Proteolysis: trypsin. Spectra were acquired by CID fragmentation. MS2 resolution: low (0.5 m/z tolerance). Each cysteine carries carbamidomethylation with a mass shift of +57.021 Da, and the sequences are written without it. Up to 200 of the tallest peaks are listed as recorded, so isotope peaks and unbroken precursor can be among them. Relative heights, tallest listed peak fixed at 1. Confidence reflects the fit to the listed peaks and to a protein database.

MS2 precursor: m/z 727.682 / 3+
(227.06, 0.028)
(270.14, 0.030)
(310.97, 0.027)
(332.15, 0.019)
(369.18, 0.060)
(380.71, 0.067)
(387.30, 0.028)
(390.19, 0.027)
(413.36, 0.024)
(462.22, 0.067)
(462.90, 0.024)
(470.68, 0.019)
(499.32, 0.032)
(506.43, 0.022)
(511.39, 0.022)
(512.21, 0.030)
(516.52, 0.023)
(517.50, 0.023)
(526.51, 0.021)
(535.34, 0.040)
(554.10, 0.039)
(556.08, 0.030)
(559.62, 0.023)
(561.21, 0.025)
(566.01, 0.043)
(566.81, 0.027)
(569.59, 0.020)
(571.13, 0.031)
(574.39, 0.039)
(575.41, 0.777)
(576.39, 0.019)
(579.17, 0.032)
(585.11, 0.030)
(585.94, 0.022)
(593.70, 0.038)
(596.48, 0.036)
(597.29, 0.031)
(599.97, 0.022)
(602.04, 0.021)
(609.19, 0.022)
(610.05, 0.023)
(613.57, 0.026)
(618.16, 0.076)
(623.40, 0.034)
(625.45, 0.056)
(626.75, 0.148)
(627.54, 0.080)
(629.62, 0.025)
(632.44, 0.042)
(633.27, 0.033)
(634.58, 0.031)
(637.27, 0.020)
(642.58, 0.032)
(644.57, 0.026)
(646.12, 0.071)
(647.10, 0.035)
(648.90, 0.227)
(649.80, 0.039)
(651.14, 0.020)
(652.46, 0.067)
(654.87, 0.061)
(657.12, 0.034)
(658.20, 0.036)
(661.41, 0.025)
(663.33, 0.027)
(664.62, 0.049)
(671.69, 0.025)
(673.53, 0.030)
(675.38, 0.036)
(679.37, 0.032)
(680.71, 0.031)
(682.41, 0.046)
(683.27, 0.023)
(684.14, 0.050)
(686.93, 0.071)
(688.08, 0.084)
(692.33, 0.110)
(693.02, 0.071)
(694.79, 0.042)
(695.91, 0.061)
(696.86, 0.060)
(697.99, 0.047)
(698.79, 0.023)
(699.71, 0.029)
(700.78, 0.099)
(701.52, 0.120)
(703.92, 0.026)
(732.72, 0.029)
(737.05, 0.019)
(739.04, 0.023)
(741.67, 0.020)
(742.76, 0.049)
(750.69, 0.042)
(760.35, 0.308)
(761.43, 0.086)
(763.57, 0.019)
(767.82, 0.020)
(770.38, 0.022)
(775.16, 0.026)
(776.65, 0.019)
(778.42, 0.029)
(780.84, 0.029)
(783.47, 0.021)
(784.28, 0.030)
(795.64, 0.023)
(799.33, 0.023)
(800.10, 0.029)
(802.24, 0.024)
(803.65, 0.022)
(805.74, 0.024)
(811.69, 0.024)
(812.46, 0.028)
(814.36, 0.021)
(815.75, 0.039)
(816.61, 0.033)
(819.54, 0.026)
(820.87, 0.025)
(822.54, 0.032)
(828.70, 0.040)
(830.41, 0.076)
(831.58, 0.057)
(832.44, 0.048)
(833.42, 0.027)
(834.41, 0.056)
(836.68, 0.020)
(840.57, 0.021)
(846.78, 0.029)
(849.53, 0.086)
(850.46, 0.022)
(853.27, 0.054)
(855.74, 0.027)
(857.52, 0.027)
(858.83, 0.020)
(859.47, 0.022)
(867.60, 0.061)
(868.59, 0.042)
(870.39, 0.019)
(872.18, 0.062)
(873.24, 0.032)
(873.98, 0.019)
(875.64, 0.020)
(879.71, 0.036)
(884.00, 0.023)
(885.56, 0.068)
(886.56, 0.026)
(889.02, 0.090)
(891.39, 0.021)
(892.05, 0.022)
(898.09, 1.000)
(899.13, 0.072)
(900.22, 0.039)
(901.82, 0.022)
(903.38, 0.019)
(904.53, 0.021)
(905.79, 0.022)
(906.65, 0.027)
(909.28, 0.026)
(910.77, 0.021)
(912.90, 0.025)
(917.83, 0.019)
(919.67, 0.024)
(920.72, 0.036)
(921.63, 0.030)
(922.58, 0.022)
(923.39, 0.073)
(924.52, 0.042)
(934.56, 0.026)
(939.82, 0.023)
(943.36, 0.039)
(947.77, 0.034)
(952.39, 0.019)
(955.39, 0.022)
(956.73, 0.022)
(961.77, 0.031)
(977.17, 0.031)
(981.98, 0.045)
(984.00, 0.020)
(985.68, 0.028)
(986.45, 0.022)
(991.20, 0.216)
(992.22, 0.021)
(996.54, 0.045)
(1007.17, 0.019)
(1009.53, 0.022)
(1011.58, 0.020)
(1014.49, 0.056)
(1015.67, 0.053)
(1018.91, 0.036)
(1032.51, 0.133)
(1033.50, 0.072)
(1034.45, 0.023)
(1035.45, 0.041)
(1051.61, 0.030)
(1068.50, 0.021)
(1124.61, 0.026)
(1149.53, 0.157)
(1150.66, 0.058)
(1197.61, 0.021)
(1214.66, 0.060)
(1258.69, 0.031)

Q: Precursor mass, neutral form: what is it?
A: A neutral mass of 2180.024 Da follows from (m/z − 1.00728) × 3.

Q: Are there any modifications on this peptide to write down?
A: The answer is no.

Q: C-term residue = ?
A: Lysine (K)

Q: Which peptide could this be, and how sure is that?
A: TVSVPSEGQFPEYPQEGTTK
P(correct): 0.99
Not ruled out: none

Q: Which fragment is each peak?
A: 387.30 b4, 535.34 y5, 575.41 y10^2, 648.90 y11^2, 663.33 y6, 760.35 y7, 761.43 y7 isotope, 849.53 y15^2, 898.09 y16^2, 991.20 y18^2, 1032.51 b10, 1033.50 b10 isotope, 1149.53 y10, 1150.66 y10 isotope, 1258.69 b12

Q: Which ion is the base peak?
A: The signal at m/z 898.09 is annotated y16^2: the last 16 residues (PSEGQFPEYPQEGTTK), charge 2+.

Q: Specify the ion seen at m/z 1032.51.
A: m/z 1032.51 is labelled b10, which refers to the first 10 residues (TVSVPSEGQF), charge 1+.

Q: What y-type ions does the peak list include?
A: y5, y6, y7, y10, y11, y15, y16 and y18.